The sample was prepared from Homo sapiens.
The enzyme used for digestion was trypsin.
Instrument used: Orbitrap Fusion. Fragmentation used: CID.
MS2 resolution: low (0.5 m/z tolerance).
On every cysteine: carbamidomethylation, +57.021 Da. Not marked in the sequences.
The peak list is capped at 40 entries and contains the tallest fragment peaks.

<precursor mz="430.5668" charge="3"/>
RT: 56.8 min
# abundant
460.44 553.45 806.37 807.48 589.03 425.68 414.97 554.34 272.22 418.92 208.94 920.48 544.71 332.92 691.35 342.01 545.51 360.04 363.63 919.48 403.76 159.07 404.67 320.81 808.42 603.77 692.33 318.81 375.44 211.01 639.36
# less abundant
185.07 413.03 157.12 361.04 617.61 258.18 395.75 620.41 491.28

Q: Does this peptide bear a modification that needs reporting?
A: Nope.

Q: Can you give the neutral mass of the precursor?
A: Evaluating 3 × (m/z − 1.00728) gives 1288.679 Da.

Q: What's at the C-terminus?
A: Arginine (R).

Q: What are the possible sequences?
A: LAWLDAETSKR (confidence 99%)

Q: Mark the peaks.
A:
491.28	y4
620.41	y5 +E
691.35	y6 +A
806.37	y7 +D
403.76	y7++
919.48	y8 +L
460.44	y8++
553.45	y9++ +W
589.03	y10++ +A
185.07	b2 +LA
157.12	a2 or y1-H2O
159.07	imm(W)